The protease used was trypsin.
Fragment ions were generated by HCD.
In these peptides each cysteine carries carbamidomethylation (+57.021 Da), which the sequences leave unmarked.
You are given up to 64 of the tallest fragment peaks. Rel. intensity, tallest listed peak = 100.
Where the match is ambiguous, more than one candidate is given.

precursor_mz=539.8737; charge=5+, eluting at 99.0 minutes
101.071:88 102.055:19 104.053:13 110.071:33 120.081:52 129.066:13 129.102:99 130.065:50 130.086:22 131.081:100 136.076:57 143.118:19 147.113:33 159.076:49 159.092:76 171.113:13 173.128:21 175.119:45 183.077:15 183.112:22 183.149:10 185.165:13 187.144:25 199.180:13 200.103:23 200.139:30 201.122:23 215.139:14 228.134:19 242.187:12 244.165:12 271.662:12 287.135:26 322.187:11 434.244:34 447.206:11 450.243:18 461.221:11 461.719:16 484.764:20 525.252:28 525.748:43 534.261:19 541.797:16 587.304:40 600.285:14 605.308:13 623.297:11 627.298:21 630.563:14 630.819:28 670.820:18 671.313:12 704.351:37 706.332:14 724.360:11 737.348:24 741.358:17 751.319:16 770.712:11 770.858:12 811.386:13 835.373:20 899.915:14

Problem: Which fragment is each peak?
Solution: 175.119 -> y1 +R, 322.187 -> y2 +F, 450.243 -> y3 +Q, 587.304 -> y4 +H, 724.360 -> y5 +H, 811.386 -> y6 +S, 534.261 -> y8(2+) +QQ, 627.298 -> y9(2+) +W, 670.820 -> y10(2+) +S, 706.332 -> y11(2+) +A, 770.858 -> y12(2+) +E, 835.373 -> y13(2+) +E, 704.351 -> y17(3+), 770.712 -> y19(3+) +AQ, 159.076 -> b2 +SA, 287.135 -> b3 +Q, 461.221 -> y7-H2O(2+), 461.719 -> y7-NH3(2+), 525.252 -> y8-H2O(2+), 525.748 -> y8-NH3(2+), 131.081 -> a2, 143.118 -> internal VA-CO, 171.113 -> internal VA, 173.128 -> internal SL-CO, 183.112 -> internal SL-H2O, 200.103 -> internal AQ, 200.139 -> internal QV-CO, 201.122 -> internal SL, 228.134 -> internal QV, 242.187 -> internal LK, 101.071 -> immonium Q, 102.055 -> immonium E, 110.071 -> immonium H, 120.081 -> immonium F, 159.092 -> immonium W

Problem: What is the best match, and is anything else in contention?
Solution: SAQVAQSLLKEEASWQQSHHQFR (very high)

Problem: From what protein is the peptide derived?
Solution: Midasin (MDN1, Q9NU22), residues 3361 to 3383.

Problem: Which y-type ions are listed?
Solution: y1, y2, y3, y4, y5, y6, y8, y9, y10, y11, y12, y13, y17 and y19.

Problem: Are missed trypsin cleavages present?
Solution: Number missed: 1, directly after K10.

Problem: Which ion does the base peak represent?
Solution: m/z 131.081, ion a2, the first 2 residues (SA), charge 1+, minus CO.